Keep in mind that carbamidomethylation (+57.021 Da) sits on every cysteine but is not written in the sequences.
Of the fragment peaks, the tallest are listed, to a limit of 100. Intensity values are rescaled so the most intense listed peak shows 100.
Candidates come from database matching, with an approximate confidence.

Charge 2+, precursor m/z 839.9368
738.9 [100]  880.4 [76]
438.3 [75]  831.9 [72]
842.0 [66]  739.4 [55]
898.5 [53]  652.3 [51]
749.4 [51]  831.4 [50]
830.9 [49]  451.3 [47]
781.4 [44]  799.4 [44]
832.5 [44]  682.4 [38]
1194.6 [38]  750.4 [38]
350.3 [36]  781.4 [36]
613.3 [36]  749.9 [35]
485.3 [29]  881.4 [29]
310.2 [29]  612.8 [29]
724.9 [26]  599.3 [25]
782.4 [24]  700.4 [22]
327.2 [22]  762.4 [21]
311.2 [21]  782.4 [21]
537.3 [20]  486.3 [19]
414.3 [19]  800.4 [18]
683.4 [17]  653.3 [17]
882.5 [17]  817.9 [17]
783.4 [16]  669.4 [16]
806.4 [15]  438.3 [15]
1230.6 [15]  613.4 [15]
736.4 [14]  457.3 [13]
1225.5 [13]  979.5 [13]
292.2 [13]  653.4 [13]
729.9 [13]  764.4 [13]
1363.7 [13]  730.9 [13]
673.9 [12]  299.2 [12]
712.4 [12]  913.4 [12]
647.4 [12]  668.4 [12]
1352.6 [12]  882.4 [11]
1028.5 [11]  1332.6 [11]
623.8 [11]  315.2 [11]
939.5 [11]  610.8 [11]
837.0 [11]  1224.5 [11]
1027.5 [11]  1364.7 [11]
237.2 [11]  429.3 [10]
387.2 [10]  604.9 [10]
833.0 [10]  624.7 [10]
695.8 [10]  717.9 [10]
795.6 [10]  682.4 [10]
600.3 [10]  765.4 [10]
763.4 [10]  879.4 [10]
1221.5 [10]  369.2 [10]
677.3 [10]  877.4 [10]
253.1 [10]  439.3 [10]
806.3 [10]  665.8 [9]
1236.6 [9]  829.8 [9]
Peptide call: VGGLSANTVVEDVKQY (very strong, 99%)
Modifications: none | Chemical formula: C73H119N19O26 | Matched intensity: 37% | Cleavages seen: 12 of 15 | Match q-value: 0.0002 | Measured neutral mass: 1677.859 Da
Labelled peaks:
| m/z | ion |
|---|---|
| 880.4 | y7 |
| 438.3 | y3 |
| 898.5 | b10 |
| 652.3 | y5 |
| 749.4 | b15^2 |
| 830.9 | precursor-18^2 |
| 781.4 | y6 |
| 799.4 | b9 |
| 682.4 | b8-18 |
| 1194.6 | y10 |
| 485.3 | b6 |
| 310.2 | y2 |
| 599.3 | b7 |
| 700.4 | b8 |
| 327.2 | b4 |
| 537.3 | y4 |
| 414.3 | b5 |
| 800.4 | b9 iso1 |
| 653.3 | y5 iso1 |
| 457.3 | a6 |
| 979.5 | y8 |
| 292.2 | y2-18 |
| 764.4 | y6-17 |
| 299.2 | a4 |
| 1352.6 | y12 |
| 1027.5 | b11 |
| 600.3 | b7 iso1 |

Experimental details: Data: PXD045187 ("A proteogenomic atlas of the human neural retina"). Sampled organism(s): Homo sapiens. Sample details: material: neural retina; clinical group: healthy (no visual impairment). Digestion of the proteins employed chymotrypsin. Measurements were performed with timsTOF Pro 2 as the instrument. Fragment masses are of low resolution, good to about 0.5 m/z.